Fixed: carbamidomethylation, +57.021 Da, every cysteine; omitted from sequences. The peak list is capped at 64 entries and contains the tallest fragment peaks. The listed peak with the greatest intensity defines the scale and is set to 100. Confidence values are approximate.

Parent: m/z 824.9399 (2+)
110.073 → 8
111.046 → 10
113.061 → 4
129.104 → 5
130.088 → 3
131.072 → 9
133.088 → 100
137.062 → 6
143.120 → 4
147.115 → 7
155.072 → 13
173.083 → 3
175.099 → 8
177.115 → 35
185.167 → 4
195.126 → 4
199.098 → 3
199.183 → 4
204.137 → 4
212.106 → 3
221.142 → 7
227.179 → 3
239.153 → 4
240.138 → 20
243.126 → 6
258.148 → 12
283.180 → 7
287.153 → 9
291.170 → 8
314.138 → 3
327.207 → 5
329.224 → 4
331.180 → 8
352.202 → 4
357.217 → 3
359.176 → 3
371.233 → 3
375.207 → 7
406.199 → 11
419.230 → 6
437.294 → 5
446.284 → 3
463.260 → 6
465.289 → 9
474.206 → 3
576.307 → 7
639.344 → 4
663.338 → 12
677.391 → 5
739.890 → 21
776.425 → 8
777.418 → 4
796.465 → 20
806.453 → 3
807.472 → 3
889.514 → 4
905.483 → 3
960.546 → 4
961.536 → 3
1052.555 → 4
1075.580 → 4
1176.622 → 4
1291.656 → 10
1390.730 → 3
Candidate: GLPSEIFKESDWLK
Estimated confidence: very likely, 85%
Lower-ranked matches: GLSPEIFKESDWLK - long shot, 5%
Two adjacent residues could be the other way round.
Mods: none; Explained intensity: 9%; Backbone bonds with an ion: 5 of 13; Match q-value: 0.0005
Fragment ions, taking the likeliest candidate: 147.115 = y1+ +K, 446.284 = y3+ +WL, 905.483 = y7+, 1052.555 = y8+ +F, 739.890 = y12++, 129.104 = y1-H2O+, 130.088 = y1-NH3+, 143.120 = a2+

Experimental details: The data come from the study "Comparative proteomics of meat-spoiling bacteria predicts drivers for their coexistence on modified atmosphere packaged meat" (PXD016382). Conditions of this sample: material: bacterial cells; medium: meat simulation medium; time: exponential growth phase. Cleaved with trypsin. Instrument used: Q Exactive HF-X. Fragmentation used: HCD.